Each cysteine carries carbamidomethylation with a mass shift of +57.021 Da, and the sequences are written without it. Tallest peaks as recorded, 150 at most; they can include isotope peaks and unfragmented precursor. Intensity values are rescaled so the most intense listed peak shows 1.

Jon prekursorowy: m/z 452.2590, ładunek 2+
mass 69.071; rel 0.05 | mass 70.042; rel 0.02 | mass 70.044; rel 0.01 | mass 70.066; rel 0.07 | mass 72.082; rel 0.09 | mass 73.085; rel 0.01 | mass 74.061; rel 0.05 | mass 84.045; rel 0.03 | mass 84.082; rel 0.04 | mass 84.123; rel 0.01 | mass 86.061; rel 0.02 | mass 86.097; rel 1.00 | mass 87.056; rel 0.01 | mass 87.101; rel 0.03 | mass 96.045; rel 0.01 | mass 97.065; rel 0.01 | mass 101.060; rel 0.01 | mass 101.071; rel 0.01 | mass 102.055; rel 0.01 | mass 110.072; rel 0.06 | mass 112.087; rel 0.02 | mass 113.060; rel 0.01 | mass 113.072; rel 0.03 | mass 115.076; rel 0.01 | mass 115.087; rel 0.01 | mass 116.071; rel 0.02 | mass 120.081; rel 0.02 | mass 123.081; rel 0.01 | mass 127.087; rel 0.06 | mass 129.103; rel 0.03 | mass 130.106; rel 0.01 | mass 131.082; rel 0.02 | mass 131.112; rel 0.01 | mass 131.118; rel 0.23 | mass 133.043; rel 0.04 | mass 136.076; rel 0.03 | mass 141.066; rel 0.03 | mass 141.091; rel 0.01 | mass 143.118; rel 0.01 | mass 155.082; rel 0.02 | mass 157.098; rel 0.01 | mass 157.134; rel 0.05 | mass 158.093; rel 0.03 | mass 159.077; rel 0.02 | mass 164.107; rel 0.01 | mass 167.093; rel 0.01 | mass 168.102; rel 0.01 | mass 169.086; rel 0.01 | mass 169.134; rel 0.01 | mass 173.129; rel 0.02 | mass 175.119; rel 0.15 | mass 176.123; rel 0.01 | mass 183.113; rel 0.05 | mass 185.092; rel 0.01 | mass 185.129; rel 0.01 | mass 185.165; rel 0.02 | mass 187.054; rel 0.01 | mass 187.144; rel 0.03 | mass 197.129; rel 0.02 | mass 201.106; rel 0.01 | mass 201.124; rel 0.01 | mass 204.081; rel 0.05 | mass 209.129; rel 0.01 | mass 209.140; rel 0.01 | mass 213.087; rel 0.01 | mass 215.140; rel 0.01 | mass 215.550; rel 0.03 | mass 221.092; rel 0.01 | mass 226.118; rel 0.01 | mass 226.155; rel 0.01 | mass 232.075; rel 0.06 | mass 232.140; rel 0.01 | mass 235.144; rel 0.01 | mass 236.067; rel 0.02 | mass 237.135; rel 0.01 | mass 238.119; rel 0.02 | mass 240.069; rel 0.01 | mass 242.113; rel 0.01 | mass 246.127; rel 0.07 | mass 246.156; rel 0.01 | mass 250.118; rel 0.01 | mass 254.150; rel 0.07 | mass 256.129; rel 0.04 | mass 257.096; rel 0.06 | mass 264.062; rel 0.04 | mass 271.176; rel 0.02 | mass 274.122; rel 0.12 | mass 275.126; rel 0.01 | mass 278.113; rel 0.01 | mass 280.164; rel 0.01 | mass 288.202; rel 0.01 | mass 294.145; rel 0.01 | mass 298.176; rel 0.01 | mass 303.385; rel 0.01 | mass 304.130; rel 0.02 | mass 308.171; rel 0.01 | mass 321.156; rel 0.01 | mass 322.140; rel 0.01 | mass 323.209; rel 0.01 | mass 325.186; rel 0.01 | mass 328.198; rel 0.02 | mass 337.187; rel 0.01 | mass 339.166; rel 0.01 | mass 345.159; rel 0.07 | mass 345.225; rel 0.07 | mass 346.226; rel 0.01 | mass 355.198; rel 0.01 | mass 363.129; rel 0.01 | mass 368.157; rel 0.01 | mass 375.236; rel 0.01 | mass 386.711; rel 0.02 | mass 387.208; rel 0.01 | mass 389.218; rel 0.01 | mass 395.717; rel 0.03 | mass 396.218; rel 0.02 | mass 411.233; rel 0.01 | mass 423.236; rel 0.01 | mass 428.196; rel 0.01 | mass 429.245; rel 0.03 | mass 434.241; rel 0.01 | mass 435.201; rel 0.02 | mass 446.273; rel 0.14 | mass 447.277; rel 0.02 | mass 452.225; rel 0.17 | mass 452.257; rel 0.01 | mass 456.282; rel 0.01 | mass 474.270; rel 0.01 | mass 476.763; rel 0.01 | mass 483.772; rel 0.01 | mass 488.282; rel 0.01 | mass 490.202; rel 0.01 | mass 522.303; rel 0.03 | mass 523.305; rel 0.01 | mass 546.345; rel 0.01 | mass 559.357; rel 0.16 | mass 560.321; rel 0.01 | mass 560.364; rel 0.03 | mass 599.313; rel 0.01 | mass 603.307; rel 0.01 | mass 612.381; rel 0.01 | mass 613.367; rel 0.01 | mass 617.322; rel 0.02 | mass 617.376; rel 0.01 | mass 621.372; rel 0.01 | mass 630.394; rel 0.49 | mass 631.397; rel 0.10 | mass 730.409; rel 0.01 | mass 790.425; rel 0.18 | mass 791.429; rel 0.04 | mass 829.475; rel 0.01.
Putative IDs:
  ICALTGLR (99%)
Formula: C38H70N12O11S | Monoisotopic mass: 902.5008 Da | Precursor mass error: +3.0 ppm | Intensity explained: 61% | Bond coverage: 7 of 7 | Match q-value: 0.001 | Species: Methanococcus maripaludis | Precursor neutral mass: 902.503 Da | Order not shown by the fragments: none
Interpreted peaks:
- 74.061: immonium T
- 86.097: immonium L/I
- 87.101: immonium L/I iso1
- 112.087: immonium R-NH3
- 131.082: TG-CO internal
- 133.043: immonium C(cam)
- 141.066: TG-H2O internal
- 157.134: AL-CO internal
- 158.093: y1-NH3
- 159.077: TG internal
- 175.119: y1
- 176.123: y1 iso1
- 185.129: AL internal
- 187.144: LT-CO internal
- 197.129: LT-H2O internal
- 204.081: CA-CO internal
- 215.140: LT internal
- 232.075: CA internal
- 246.127: a2
- 271.176: y2-NH3
- 274.122: b2
- 275.126: b2 iso1
- 288.202: y2
- 328.198: y3-NH3
- 345.159: b3
- 345.225: y3
- 346.226: y3 iso1
- 386.711: y7-H2O^2
- 395.717: y7^2
- 396.218: y7^2 iso1
- 429.245: y4-NH3
- 446.273: y4
- 447.277: y4 iso1
- 452.257: parent^2
- 559.357: y5
- 560.364: y5 iso1
- 612.381: y6-H2O
- 613.367: y6-NH3
- 630.394: y6
- 631.397: y6 iso1
- 790.425: y7
- 791.429: y7 iso1

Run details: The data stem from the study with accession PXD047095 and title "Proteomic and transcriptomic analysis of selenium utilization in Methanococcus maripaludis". Origin (species): Methanococcus maripaludis. The sample: strain: JJ (DSM 2067); genome: CP026606; material: cells; medium: McSe medium. Peptides were produced with trypsin as the protease. The spectra come from Q Exactive, and fragmentation was by HCD.